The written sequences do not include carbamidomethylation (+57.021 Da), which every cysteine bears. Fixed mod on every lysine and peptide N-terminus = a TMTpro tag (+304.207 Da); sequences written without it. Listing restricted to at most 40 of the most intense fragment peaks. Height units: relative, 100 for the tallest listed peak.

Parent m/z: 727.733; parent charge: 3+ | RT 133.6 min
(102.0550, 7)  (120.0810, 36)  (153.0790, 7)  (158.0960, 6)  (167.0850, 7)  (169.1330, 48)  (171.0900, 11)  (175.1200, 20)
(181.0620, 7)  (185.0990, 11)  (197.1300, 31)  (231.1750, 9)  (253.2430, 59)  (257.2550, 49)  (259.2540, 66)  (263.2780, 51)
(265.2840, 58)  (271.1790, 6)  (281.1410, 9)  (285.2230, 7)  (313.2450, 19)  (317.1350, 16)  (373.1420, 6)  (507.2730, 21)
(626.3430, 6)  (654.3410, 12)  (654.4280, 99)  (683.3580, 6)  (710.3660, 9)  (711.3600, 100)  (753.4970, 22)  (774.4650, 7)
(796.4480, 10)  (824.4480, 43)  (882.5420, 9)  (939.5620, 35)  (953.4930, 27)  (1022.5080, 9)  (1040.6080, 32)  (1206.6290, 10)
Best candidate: SDFGLESTTGEVPVVAIR (highly likely)
Chemical formula: C90[13C]7H158N22[15N]2O32 | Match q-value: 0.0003 | Precursor neutral mass: 2180.177 Da | Residues whose order the peaks leave open: S1-D2, S7-T8, P13-I17
Annotation: 102.0550 is immonium E, 120.0810 is immonium F, 169.1330 is internal-VP-28, 175.1200 is y1, 197.1300 is internal-VP, 271.1790 is y2-17, 507.2730 is b2, 626.3430 is a3, 654.3410 is b3, 654.4280 is y6, 711.3600 is b4, 753.4970 is y7, 796.4480 is a5, 824.4480 is b5, 882.5420 is y8, 939.5620 is y9, 953.4930 is b6, 1022.5080 is b7-18, 1040.6080 is y10

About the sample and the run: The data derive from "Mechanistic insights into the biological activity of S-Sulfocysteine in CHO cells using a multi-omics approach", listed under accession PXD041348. Taxonomy: Cricetulus griseus. Recorded for this sample: run type: fraction series; strain: CHO-K1 GS; material: cells; extract: tryptic peptides, high pH reversed-phase fraction; fraction: fraction 2. Proteins were proteolysed with trypsin. The data come from timsTOF Pro.